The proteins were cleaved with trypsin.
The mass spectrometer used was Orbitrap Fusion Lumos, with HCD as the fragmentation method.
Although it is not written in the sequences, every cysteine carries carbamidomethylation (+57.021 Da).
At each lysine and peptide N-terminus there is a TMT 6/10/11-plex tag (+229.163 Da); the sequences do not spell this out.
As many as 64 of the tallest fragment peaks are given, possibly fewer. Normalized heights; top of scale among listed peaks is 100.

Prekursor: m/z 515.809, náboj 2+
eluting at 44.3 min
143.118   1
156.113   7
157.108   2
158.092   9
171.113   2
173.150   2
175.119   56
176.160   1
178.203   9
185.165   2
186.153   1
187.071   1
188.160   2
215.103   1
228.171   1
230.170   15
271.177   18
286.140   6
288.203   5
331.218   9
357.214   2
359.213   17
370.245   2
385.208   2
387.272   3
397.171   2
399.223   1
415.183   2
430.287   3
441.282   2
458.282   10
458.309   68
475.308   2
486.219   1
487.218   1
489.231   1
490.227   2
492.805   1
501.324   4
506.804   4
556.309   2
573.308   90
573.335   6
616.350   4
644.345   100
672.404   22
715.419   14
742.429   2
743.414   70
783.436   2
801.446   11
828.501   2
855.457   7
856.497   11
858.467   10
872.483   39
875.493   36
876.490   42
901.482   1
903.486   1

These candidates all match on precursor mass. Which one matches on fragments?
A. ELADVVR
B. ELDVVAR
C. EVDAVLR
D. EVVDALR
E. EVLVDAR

EVDAVLR, option C.

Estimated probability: 99%
Peak labels: 143.118 -> internal AV-28; 157.108 -> y1-18; 158.092 -> y1-17; 171.113 -> internal AV; 175.119 -> y1; 187.071 -> internal DA; 215.103 -> internal VD; 230.170 -> whole tag; 271.177 -> y2-17; 286.140 -> internal VDA; 288.203 -> y2; 331.218 -> a1; 359.213 -> b1; 370.245 -> y3-17; 385.208 -> internal VDAV; 387.272 -> y3; 399.223 -> internal DAVL; 430.287 -> a2; 441.282 -> y4-17; 458.282 -> b2; 458.309 -> y4; 506.804 -> parent-18^2; 556.309 -> y5-17; 573.308 -> b3; 573.335 -> y5; 616.350 -> a4; 644.345 -> b4; 672.404 -> y6; 715.419 -> a5; 743.414 -> b5; 828.501 -> a6; 856.497 -> b6